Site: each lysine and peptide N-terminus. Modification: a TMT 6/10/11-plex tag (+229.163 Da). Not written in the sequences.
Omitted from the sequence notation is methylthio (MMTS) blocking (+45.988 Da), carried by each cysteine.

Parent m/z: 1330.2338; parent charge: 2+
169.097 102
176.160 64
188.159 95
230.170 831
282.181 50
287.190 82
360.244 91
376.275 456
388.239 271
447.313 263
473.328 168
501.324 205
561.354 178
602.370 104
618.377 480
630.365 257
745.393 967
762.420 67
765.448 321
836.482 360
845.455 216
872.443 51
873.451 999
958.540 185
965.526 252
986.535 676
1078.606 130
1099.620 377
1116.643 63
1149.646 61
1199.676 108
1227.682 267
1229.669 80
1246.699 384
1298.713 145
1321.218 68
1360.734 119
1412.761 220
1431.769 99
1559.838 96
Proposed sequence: GTLEDQIIQANPALEAFGNAK selected as M+1 (prob. 0.90)
Modifications: only the fixed ones | Chemical formula: C112[13C]8H194N28[15N]2O37 | Monoisotopic mass: 2657.4430 Da | Backbone bonds with an ion: 20 of 20 | Precursor neutral mass: 2658.453 Da (M+1 peak)
Ion assignments: 873.451 = b6, 745.393 = b5, 230.170 = whole tag, 986.535 = b7, 618.377 = y4, 376.275 = y1, 1246.699 = y10, 1099.620 = b8, 836.482 = y6, 765.448 = y5, 388.239 = b2, 1227.682 = b9, 447.313 = y2, 630.365 = b4, 965.526 = y7, 1412.761 = b11, 845.455 = a6, 501.324 = b3, 958.540 = a7, 561.354 = y3, 473.328 = a3, 1298.713 = b10, 1078.606 = y8, 1360.734 = y11, 1199.676 = a9, 602.370 = a4, 169.097 = PA internal, 1431.769 = y12, 1559.838 = y13, 360.244 = a2, 287.190 = b1, 1229.669 = y10-NH3, 1321.218 = parent-NH3 2+, 1149.646 = y9, 282.181 = PAL internal

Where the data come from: The biological source of the sample is Oryctolagus cuniculus. Sample conditions: strain: New Zealand White; material: left ventricular myocardium; tmt channels: daunorubicin-treated and saline control, 3 animals each. Enzymatic digestion was performed using trypsin. These are HCD spectra acquired on Q Exactive.